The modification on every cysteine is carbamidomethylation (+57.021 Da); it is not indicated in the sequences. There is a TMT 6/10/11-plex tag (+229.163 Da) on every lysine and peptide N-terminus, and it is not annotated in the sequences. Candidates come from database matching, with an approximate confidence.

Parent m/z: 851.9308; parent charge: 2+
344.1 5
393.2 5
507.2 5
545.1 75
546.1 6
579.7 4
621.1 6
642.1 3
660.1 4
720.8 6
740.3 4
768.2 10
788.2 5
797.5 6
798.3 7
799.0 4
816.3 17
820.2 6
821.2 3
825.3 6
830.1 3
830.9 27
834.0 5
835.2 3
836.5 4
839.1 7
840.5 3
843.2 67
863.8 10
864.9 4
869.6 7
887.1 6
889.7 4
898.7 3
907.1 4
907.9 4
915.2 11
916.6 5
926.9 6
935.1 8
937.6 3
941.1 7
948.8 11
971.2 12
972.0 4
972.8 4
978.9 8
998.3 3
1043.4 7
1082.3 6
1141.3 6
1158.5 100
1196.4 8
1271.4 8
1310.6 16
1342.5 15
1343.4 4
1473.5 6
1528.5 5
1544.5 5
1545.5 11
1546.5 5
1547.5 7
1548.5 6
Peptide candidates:
1. YNNFFQDLAWR, 0.99
Molecular formula: C78[13C]4H112N19[15N]O20; Calculated monoisotopic mass: 1701.8466 Da; Precursor error: +0.2 ppm; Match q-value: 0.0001; From protein: Phosphofurin acidic cluster sorting protein 2 (Pacs2, Q3V3Q7); Position in protein: 576-586; Organism: Mus musculus; Measured neutral mass: 1701.847 Da
Identified fragments: b1 393.2, b2 507.2, y4 545.1, y4 M+1 546.1, b3 621.1, y5-H2O 642.1, y5 660.1, a4 740.3, b4 768.2, y6 788.2, parent-H2O^2+ 843.2, b5 915.2, y7 935.1, b6 1043.4, y8 1082.3, b7-NH3 1141.3, b7 1158.5, y9 1196.4, b8 1271.4, y10 1310.6, b9 1342.5, b9 M+1 1343.4, b10 1528.5

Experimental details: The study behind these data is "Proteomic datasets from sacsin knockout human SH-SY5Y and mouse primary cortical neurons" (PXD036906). The material is from Mus musculus. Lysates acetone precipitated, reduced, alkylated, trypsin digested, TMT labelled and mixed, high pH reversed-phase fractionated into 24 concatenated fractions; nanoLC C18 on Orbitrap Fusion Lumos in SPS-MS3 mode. Protease: trypsin. Fragmentation: CID. Fragment m/z values are accurate only to about 0.5.